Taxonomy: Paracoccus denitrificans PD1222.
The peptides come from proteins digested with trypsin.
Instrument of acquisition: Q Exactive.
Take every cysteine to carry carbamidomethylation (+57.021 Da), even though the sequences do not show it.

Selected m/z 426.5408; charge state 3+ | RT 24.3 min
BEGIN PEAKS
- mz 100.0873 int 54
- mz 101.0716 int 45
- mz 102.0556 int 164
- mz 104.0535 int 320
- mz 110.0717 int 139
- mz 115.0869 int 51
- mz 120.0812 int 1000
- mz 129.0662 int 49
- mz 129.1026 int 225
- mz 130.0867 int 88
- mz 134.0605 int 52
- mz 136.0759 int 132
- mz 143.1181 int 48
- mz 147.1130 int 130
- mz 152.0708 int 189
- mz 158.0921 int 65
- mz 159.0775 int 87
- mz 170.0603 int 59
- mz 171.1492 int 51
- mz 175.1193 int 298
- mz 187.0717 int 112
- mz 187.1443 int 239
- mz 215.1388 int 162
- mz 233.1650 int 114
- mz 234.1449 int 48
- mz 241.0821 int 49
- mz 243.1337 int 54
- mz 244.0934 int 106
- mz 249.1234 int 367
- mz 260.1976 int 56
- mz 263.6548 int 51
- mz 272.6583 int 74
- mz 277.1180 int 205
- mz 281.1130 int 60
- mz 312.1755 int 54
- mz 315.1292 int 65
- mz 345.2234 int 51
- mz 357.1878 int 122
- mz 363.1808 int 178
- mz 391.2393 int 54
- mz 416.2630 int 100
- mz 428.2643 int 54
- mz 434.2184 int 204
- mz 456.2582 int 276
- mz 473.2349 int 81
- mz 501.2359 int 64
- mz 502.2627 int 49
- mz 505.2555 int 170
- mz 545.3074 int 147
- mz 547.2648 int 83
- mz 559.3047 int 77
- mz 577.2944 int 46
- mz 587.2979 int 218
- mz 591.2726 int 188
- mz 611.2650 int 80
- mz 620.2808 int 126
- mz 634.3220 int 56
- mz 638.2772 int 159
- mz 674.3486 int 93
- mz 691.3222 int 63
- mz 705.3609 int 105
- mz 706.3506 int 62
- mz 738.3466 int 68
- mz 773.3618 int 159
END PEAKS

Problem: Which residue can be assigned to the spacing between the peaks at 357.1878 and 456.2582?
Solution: The two peaks differ by 99.0704; this matches valine (V), residue mass 99.0684.

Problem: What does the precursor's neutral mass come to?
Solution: From (m/z − 1.00728) × 3 we get 1276.601 Da.

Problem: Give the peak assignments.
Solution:
* 102.0556 = imm E
* 104.0535 = imm M
* 158.0921 = y1-NH3
* 175.1193 = y1
* 315.1292 = int. DAAG
* 357.1878 = b3
* 363.1808 = y3
* 428.2643 = a4
* 434.2184 = y4
* 456.2582 = b4
* 505.2555 = y5
* 559.3047 = a5
* 587.2979 = b5
* 620.2808 = y6
* 691.3222 = y7
* 773.3618 = b7

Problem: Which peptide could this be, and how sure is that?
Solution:
1. RAEVMADAAGMR (firm)

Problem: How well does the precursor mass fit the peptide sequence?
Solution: That is an error of -0.8 ppm, since the calculated m/z is 426.5412.

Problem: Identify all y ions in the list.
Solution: y1, y3, y4, y5, y6 and y7.

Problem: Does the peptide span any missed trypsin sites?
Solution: 1 left uncut: after R1.